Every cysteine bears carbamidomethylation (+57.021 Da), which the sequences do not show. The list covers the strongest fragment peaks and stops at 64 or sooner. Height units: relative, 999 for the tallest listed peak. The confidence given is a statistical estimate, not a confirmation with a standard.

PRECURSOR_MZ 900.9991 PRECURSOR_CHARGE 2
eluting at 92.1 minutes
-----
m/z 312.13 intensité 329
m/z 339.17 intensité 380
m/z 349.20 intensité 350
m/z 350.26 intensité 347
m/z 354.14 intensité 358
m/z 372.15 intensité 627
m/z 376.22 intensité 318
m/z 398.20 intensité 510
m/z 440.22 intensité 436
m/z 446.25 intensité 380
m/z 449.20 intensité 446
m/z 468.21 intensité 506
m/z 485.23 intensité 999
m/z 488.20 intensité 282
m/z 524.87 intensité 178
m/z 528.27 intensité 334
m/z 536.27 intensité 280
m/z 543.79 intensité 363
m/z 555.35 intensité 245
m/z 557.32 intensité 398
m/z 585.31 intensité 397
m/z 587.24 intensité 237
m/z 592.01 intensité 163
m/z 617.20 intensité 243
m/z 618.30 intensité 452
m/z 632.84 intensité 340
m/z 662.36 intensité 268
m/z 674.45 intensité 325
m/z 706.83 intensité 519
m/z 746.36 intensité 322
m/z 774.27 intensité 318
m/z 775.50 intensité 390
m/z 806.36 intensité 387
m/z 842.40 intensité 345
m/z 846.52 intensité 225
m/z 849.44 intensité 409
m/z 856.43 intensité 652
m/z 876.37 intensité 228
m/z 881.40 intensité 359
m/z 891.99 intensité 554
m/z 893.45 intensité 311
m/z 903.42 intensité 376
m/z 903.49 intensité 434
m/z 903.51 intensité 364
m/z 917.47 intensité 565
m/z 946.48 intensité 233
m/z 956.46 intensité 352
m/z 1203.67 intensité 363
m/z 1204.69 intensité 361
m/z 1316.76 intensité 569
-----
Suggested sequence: [Acetyl]-QSNILEDLATLTLLSK (about even)
Peak identities: 485.23 (b4), 372.15 (b3), 1316.76 (y12), 891.99 (precursor-H2O²⁺), 468.21 (b4-NH3), 775.50 (y7), 1203.67 (y11), 354.14 (b3-H2O), 842.40 (b7), 674.45 (y6), 846.52 (y8)

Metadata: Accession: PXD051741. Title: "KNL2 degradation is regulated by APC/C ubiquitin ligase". Taxon: Arabidopsis thaliana. The study asks how the kinetochore protein KNL2 is degraded in Arabidopsis and tests the role of the APC/C ubiquitin ligase. Tagged KNL2 was affinity-purified from Arabidopsis suspension cells, and the co-purified proteins were identified by gel-based LC-MS/MS to find interaction partners, including ubiquitin-pathway proteins. The digesting enzyme was trypsin. Tandem mass spectra were obtained on maXis.